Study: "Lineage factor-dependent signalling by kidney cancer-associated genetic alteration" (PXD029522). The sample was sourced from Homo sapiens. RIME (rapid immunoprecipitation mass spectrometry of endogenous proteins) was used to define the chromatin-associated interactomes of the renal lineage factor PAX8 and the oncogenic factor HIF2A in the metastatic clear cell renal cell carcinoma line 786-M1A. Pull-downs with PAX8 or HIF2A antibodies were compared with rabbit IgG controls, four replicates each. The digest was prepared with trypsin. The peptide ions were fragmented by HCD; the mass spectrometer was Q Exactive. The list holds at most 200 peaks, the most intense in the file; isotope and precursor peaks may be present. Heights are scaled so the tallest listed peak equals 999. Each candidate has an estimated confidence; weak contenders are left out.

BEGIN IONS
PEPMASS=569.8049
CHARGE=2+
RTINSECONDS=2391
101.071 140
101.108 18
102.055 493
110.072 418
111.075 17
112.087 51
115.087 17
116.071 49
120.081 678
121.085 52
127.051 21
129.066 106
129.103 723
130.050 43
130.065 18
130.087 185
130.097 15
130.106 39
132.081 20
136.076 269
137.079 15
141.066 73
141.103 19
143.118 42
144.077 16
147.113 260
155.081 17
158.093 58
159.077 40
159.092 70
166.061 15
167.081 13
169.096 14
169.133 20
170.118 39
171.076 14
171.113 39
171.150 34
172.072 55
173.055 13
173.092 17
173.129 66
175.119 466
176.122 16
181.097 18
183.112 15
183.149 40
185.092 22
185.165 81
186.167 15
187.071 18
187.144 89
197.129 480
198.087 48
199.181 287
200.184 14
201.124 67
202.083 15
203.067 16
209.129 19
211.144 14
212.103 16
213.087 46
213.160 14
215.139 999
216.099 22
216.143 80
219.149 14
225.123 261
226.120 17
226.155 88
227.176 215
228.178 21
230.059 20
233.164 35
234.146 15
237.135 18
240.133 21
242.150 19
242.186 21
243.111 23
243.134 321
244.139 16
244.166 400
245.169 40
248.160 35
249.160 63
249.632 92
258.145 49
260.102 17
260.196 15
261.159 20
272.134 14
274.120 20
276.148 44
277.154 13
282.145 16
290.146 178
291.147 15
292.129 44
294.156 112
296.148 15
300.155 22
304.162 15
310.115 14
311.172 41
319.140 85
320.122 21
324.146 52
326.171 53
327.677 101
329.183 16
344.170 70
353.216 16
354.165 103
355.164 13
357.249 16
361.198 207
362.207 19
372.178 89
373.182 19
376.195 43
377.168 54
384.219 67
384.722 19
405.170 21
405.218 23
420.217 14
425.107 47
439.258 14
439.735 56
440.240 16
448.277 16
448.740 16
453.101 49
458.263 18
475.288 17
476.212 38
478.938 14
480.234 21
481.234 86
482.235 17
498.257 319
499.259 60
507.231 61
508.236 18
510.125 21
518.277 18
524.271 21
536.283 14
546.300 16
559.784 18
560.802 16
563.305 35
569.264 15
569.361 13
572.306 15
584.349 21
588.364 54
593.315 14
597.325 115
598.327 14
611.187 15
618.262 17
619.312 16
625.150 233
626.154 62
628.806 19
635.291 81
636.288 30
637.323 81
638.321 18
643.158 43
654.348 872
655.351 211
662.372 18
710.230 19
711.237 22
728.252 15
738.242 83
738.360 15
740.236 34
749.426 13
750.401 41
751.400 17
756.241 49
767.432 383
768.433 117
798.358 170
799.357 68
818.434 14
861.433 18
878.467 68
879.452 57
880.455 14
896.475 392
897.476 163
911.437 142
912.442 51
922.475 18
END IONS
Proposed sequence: ELEIGVHWR 99%
Calculated mass: 1137.5931 Da | Precursor error: +1.9 ppm | Explained intensity: 47% | Bond coverage: 7 of 8 | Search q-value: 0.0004 | Source protein: Serine/threonine-protein kinase N3 (PKN3, Q6P5Z2) | Residues: 367-375 | Order not shown by the fragments: E1-L2
Labelled peaks: 175.119 = y1, 361.198 = y2, 498.257 = y3, 597.325 = y4, 654.348 = y5, 327.677 = y5²⁺, 767.432 = y6, 384.219 = y6²⁺, 896.475 = y7, 448.740 = y7²⁺, 243.134 = b2, 372.178 = b3, 158.093 = y1-NH3, 344.170 = y2-NH3, 481.234 = y3-NH3, 637.323 = y5-NH3, 750.401 = y6-NH3, 878.467 = y7-H2O, 879.452 = y7-NH3, 439.735 = y7-H2O²⁺, 225.123 = b2-H2O, 354.165 = b3-H2O, 524.271 = b5-H2O, 102.055 = a1, 215.139 = a2, 560.802 = p-H2O²⁺, 143.118 = int IG-CO, 171.113 = int IG, 237.135 = int VH, 282.145 = int EIG-H2O, 294.156 = int GVH, 296.148 = int HW-CO, 300.155 = int EIG, 324.146 = int HW, 480.234 = int GVHW, 110.072 = Imm-H, 112.087 = Imm-R-NH3, 159.092 = Imm-W, 111.075 = Imm-H M+1, 176.122 = y1 M+1, 216.143 = a2 M+1, 244.139 = b2 M+1, 373.182 = b3 M+1, 384.722 = y6²⁺ M+1, 440.240 = y7-H2O²⁺ M+1, 482.235 = y3-NH3 M+1, 499.259 = y3 M+1, 598.327 = y4 M+1, 638.321 = y5-NH3 M+1, 655.351 = y5 M+1, 751.400 = y6-NH3 M+1, 768.433 = y6 M+1, 880.455 = y7-NH3 M+1, 897.476 = y7 M+1